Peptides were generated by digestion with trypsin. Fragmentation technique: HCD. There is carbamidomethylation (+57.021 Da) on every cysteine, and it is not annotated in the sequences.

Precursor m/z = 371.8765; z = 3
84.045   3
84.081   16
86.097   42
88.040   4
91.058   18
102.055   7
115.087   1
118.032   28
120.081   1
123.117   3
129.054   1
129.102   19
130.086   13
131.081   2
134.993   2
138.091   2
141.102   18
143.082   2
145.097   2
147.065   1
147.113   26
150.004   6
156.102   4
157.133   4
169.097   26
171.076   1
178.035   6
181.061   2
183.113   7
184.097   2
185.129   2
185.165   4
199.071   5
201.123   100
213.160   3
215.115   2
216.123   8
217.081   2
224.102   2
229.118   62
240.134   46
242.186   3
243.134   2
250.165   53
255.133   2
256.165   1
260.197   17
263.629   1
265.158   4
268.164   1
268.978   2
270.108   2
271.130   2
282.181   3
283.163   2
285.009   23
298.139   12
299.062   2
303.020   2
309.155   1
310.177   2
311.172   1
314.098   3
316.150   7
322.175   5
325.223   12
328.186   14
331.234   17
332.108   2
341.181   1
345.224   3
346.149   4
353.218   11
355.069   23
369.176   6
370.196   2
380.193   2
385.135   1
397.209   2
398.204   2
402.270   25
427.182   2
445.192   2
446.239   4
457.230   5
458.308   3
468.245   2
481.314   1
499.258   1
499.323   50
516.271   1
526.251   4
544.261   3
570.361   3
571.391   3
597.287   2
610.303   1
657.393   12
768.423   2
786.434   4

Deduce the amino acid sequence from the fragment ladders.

With a charge of 3+, the precursor at m/z 371.8765 amounts to 1112.608 Da as a neutral molecule.

The y series is read from the C-terminus and starts from water plus a proton (19.018):
y1 147.113: +128.095 = K
y2 260.197: +113.084 = L/I
y3 331.234: +71.037 = A
y4 402.270: +71.036 = A
y5 499.323: +97.053 = P
y6 570.361: +71.038 = A
y7 657.393: +87.032 = S
y8 786.434: +129.041 = E
Gap between the last y ion and the whole peptide (MH+): 327.18 = residues not identified by this step

The b ions, taken from the N-terminus, build up from a proton (1.007):
b2 229.118: +228.111 = a mass that would fit D + L/I, or E + V, or M + P
b3 328.186: +99.068 = V
b4 457.230: +129.044 = E
b5 544.261: +87.031 = S

What the steps support is [gap 228.111]VESAPAALK; they leave the rest open. Each L may be isoleucine.

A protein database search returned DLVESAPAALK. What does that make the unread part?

Gap 228.111 -> DL (228.111)
Total: 1112.608 Da calculated, 1112.608 Da from the precursor.

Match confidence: 99%
Fragment assignments: 147.113 [y1], 260.197 [y2], 331.234 [y3], 402.270 [y4], 499.323 [y5], 250.165 [y5(2+)], 570.361 [y6], 657.393 [y7], 786.434 [y8], 229.118 [b2], 328.186 [b3], 457.230 [b4], 544.261 [b5], 129.102 [y1-18], 130.086 [y1-17], 242.186 [y2-18], 768.423 [y8-18], 310.177 [b3-18], 526.251 [b5-18], 597.287 [b6-18], 88.040 [a1], 201.123 [a2], 115.087 [internal AA-28], 141.102 [internal AP-28], 143.082 [internal AA], 157.133 [internal AL-28], 169.097 [internal AP], 185.129 [internal AL], 185.165 [internal LV-28], 199.071 [internal ES-18], 213.160 [internal LV], 217.081 [internal ES], 240.134 [internal APA], 256.165 [internal AAL], 298.139 [internal VES-18], 311.172 [internal APAA], 316.150 [internal VES], 353.218 [internal PAAL], 84.045 [imm E-18], 84.081 [imm K-17], 86.097 [imm L/I], 102.055 [imm E]